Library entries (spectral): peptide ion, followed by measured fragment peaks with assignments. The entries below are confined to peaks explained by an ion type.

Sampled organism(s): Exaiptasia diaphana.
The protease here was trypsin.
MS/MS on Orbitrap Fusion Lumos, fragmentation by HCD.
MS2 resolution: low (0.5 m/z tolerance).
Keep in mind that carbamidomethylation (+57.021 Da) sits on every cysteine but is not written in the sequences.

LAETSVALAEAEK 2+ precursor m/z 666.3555
129.11	291	y1-H2O
147.19	194	y1
157.08	546	a2
185.19	999	b2
258.15	178	y2-H2O
314.22	170	b3
347.25	202	y3
458.28	85	y4-H2O
476.31	265	y4
547.33	416	y5
548.34	130	y5 iso1
654.40	77	b7-H2O
660.39	297	y6
731.47	717	y7
732.47	291	y7 iso1
830.53	299	y8
831.58	171	y8 iso1
917.54	466	y9
918.55	239	y9 iso1
1018.64	334	y10
1019.60	258	y10 iso1
1129.64	81	y11-H2O
1147.62	258	y11
1148.71	176	y11 iso1
1218.69	103	y12
1219.74	83	y12 iso1
Reliability: 99%

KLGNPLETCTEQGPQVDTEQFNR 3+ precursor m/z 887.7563
175.14	139	y1
272.19	108	y2-NH3
289.18	131	y2
396.25	142	b4-NH3
413.31	117	b4
427.22	108	b8++
436.27	195	y3
564.41	269	y4
617.54	305	y10++
623.48	180	b6
693.41	152	y5
752.50	233	b7
794.46	560	y6
795.45	230	y6 iso1
853.46	187	b8
891.46	120	y7-H2O
892.41	134	y7-NH3
909.49	999	y7
910.46	527	y7 iso1
1008.54	585	y8
1009.53	346	y8 iso1
1113.69	100	b20++
1114.58	201	b10
1115.58	113	b10 iso1
1119.55	182	y9-NH3
1120.62	128	y9-NH3 iso1
1136.60	197	y9
1233.65	346	y10
1234.68	313	y10 iso1
1243.72	194	b11
1290.64	417	y11
1291.66	284	y11 iso1
Reliability: 99%

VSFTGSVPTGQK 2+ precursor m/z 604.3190
120.13	839	immonium F
129.16	999	y1-H2O
147.20	282	y1
187.20	975	b2
316.24	194	b3-H2O
511.45	172	y10++
530.32	998	y5
531.39	368	y5 iso1
716.52	174	y7
773.51	621	y8
774.46	255	y8 iso1
874.52	500	y9
875.51	240	y9 iso1
1021.62	194	y10
1108.65	179	y11
Reliability: 99%

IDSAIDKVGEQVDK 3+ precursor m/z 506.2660
129.17	814	y1-H2O
147.12	441	y1
201.22	477	a2
229.20	465	b2
244.23	412	y2-H2O
262.16	245	y2
451.93	237	y8++
489.39	274	y4
500.34	176	b5
565.98	329	y10++
601.51	212	y11++
644.85	324	y12++
675.42	427	y6
676.46	191	y6 iso1
702.58	999	y13++
774.44	338	y7
1017.60	404	y9
1018.61	191	y9 iso1
Reliability: 99%